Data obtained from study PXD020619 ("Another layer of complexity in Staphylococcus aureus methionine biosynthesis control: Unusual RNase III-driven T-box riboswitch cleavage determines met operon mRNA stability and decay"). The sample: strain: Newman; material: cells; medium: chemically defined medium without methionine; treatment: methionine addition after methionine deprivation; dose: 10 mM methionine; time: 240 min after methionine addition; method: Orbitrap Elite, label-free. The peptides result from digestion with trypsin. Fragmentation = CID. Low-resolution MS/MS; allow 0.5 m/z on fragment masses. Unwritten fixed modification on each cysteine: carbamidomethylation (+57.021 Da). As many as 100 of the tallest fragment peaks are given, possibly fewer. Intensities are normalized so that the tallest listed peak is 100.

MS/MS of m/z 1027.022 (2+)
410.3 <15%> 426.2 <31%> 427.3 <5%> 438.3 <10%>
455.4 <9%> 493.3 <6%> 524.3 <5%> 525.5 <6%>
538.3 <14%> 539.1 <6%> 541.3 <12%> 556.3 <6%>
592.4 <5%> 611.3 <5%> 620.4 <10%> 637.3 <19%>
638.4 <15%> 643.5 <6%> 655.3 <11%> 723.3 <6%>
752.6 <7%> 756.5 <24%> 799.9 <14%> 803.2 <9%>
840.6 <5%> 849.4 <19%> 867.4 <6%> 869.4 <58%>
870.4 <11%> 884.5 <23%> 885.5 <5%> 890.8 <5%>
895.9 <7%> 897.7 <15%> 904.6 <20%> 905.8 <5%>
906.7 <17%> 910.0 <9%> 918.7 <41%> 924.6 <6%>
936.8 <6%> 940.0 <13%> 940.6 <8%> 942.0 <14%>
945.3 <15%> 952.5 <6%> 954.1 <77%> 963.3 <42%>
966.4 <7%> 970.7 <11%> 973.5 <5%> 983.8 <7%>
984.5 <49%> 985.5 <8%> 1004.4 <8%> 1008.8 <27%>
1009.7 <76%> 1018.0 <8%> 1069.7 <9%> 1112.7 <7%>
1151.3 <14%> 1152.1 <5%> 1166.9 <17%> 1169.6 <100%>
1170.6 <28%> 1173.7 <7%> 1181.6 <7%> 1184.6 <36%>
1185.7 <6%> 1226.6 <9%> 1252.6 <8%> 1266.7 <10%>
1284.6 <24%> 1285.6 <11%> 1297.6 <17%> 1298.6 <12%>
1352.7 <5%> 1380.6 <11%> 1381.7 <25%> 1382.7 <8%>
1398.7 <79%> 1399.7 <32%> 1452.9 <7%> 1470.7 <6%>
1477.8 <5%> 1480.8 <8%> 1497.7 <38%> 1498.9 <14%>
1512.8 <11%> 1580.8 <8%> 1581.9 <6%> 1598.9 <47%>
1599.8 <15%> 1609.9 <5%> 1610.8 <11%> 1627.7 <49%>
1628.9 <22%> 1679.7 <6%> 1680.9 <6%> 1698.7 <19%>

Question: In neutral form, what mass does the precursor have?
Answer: Neutral mass = 2 × (m/z − 1.00728) = 2052.029 Da.

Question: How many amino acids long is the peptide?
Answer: The peptide has 20 residues.

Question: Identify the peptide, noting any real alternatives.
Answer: LGANVTVNDGKDLSQDAHAK
Probability correct: 0.99

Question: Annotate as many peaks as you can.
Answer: y11 1169.6; y13 1398.7; b19^2+ 954.1; y8 869.4; b16 1627.7; y9 984.5; y15 1598.9; b18^2+ 918.7; y14 1497.7; b12 1184.6; y13 13C 1399.7; y4 426.2; y11 13C 1170.6; y12 1284.6; y7 756.5; b9 884.5; b16 13C 1628.9; b7-H2O 637.3; y16^2+ 849.4; b17 1698.7; b13 1297.6; y17^2+ 906.7; y15 13C 1599.8; b6-H2O 538.3; y14 13C 1498.9; y15^2+ 799.9; y18^2+ 942.0; b13 13C 1298.6; y5 541.3; b15 1512.8; b7 655.3; y19^2+ 970.7; b16-NH3 1610.8; y12 13C 1285.6; y8 13C 870.4; b5-NH3 438.3; b11 1069.7; b5 455.4; p-H2O^2+ 1018.0; y15-H2O 1580.8; y9 13C 985.5; y14-NH3 1480.8; y9-H2O 966.4; b8-NH3 752.6; y10 1112.7; y15-H2O 13C 1581.9; b6-H2O 13C 539.1; b12 13C 1185.7; b6 556.3; b9-NH3 867.4; b10-NH3 924.6; b9 13C 885.5; y5-NH3 524.3; b16-H2O 1609.9